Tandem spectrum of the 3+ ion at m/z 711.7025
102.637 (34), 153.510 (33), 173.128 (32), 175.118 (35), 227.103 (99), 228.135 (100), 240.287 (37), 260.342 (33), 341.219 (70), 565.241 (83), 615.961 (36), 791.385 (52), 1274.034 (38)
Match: GVAIIM[+15.9949]VSSELPEILGMSDR
P(correct): 0.60
Alternative assignments: n/a
Precursor neutral mass: 2132.086 Da
Fragment assignments: 175.118 [y(1)]; 565.241 [y(5)]; 228.135 [b(3)]; 341.219 [b(4)]; 227.103 [internal-PE]

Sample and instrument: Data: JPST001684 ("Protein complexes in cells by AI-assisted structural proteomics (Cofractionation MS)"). The analysed material came from Bacillus subtilis subsp. subtilis str. 168. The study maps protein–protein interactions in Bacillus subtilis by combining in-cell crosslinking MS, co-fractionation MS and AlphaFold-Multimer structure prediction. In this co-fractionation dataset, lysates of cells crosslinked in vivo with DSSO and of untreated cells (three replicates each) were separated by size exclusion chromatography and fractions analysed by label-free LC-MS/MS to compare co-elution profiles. The sample: strain: 168. Proteolysis: trypsin. What were the spectra measured on? Q Exactive.